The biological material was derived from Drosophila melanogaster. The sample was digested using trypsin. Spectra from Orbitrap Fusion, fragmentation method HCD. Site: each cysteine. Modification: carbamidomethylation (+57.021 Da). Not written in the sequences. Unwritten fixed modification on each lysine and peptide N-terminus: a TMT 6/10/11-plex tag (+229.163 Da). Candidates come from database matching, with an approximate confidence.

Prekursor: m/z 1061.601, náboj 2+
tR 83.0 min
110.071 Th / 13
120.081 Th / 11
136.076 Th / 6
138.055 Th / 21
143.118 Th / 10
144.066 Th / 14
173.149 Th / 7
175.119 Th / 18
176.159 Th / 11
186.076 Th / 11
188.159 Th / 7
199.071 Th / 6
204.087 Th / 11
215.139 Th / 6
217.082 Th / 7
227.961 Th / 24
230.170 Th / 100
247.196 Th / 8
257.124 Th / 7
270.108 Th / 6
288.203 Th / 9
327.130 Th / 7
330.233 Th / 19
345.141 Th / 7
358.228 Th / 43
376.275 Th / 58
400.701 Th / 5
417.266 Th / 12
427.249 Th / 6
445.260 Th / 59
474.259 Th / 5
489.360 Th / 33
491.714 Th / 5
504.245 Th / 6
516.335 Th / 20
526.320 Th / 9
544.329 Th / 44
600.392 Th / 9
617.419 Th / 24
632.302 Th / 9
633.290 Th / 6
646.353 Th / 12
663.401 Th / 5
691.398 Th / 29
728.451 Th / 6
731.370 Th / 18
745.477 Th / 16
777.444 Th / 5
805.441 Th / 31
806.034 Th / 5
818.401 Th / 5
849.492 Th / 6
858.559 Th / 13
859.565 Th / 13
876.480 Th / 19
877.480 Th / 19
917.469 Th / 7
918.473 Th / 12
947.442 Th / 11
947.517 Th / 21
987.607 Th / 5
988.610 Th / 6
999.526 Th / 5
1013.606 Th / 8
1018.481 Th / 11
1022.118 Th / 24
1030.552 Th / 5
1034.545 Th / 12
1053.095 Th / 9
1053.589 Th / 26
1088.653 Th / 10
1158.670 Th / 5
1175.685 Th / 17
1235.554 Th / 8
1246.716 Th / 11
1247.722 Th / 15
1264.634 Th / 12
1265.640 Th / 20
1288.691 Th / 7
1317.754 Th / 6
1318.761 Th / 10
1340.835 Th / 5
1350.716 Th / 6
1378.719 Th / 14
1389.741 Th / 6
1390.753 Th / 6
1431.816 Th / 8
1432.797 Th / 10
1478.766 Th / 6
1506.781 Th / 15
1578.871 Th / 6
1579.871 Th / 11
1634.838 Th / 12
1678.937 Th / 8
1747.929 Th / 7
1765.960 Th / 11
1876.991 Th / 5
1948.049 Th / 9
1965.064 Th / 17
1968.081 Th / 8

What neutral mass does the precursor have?
Take the m/z, subtract 1.00728, multiply what remains by 2, and you get 2121.187 Da.

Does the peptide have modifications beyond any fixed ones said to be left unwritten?
None to report.

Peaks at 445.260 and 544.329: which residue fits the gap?
Spacing 99.069 -> valine (V), residue mass 99.068.

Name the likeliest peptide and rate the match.
QSVFNAASTELQQLK (near certain, 99%)

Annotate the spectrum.
Imm-F: 120.081
tag ion: 230.170
internal-QQ: 257.124
a1: 330.233
b1: 358.228
y1: 376.275
a2: 417.266
b2-H2O: 427.249
b2: 445.260
y2: 489.360
a3: 516.335
b3-H2O: 526.320
b3: 544.329
y3-NH3: 600.392
y3: 617.419
a4: 663.401
b4: 691.398
y4-NH3: 728.451
y4: 745.477
a5: 777.444
b5: 805.441
y5: 858.559
y5 M+1: 859.565
b6: 876.480
b6 M+1: 877.480
b7: 947.517
y6: 987.607
y6 M+1: 988.610
b8: 1034.545
precursor-NH3(2+): 1053.095
y7: 1088.653
y8: 1175.685
y9: 1246.716
y9 M+1: 1247.722
b10: 1264.634
y10: 1317.754
y12: 1578.871
y12 M+1: 1579.871
y14-NH3: 1747.929

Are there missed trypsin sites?
Missed cleavages: none.

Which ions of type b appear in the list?
b1, b2, b3, b4, b5, b6, b7, b8 and b10.

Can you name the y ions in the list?
y1, y2, y3, y4, y5, y6, y7, y8, y9, y10 and y12.

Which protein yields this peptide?
Kinesin heavy chain (Khc, P17210), residues 543 to 557.